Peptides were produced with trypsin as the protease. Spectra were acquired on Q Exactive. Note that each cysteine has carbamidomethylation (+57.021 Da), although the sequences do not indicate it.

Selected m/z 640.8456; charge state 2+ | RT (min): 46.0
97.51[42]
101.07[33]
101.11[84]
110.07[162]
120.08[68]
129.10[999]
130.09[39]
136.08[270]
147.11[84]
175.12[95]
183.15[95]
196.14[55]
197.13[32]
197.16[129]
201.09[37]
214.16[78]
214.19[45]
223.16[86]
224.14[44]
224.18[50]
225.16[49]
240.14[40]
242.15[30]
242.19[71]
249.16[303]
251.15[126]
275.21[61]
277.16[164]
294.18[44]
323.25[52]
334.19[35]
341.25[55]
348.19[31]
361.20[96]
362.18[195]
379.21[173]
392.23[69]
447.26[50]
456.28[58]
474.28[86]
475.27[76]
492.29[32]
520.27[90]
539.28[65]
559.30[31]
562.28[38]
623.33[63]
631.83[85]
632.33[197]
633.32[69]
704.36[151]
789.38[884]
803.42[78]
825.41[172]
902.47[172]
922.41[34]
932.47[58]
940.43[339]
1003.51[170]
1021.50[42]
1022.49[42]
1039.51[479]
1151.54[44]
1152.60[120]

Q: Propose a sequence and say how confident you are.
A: KIVN(deam)SAQTGSFK, probability 99%

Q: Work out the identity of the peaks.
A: {"Imm-Q": 101.07, "a1": 101.11, "Imm-F": 120.08, "y1-H2O": 129.10, "y1-NH3": 130.09, "y1": 147.11, "a2": 214.19, "b2-H2O": 224.18, "b2-NH3": 225.16, "b2": 242.19, "y2-NH3": 277.16, "y2": 294.18, "b3-H2O": 323.25, "b3": 341.25, "b4": 456.28, "y10²⁺": 520.27, "y5": 539.28, "parent-NH3²⁺": 632.33, "y8": 825.41, "y9": 940.43, "y10-H2O": 1021.50, "y10-NH3": 1022.49, "y10": 1039.51, "y11": 1152.60}

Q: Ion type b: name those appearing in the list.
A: b2, b3 and b4.